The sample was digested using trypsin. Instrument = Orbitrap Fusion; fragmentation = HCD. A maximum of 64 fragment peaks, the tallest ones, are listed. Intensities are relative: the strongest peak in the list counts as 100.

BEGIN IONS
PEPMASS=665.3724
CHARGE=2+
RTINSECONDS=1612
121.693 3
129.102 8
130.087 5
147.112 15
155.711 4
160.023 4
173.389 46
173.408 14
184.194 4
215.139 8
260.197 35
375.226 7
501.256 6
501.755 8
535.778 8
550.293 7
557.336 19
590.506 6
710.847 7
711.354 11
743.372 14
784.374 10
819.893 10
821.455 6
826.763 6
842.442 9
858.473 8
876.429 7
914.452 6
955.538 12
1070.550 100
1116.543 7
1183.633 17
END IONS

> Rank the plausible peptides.
- SELRQEVIDLK (0.99)

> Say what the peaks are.
129.102 → y1-H2O
130.087 → y1-NH3
147.112 → y1
260.197 → y2
375.226 → y3
535.778 → b9(2+)
557.336 → y9(2+)
743.372 → b6
842.442 → b7
955.538 → b8
1070.550 → b9
1183.633 → b10

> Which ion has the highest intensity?
What appears at m/z 1070.550 is b9, namely the first 9 residues (SELRQEVID), charge 1+.

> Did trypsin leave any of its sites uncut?
No cut occurred after R4, so the count is 1.